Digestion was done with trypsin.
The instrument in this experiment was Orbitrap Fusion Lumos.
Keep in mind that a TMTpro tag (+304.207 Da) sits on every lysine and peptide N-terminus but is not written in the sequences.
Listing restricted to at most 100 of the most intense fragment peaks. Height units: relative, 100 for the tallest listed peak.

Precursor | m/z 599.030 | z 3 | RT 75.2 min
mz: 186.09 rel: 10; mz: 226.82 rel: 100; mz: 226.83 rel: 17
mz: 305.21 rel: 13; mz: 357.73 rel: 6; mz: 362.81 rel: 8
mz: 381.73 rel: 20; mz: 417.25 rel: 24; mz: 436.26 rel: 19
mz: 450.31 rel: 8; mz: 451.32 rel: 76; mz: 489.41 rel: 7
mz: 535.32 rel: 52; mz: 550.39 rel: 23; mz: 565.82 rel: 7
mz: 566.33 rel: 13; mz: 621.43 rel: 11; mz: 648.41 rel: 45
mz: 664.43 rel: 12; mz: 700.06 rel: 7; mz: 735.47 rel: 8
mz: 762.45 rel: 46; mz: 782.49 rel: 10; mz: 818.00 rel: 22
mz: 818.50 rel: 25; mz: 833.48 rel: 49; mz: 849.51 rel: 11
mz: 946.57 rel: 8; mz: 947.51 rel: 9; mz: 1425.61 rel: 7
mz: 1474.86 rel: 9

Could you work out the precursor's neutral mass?
The neutral mass is 1794.068 Da, from (m/z − 1.00728) × 3.

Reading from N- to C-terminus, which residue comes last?
Lysine [K].

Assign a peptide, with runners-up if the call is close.
MVINALNANVK - almost certain, 99%

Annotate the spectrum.
186.09 → internal-NA
305.21 → whole tag
436.26 → b1
451.32 → y1
535.32 → b2
550.39 → y2
565.82 → y8-17^2+
648.41 → b3
664.43 → y3
735.47 → y4
762.45 → b4
833.48 → b5
849.51 → y5
946.57 → b6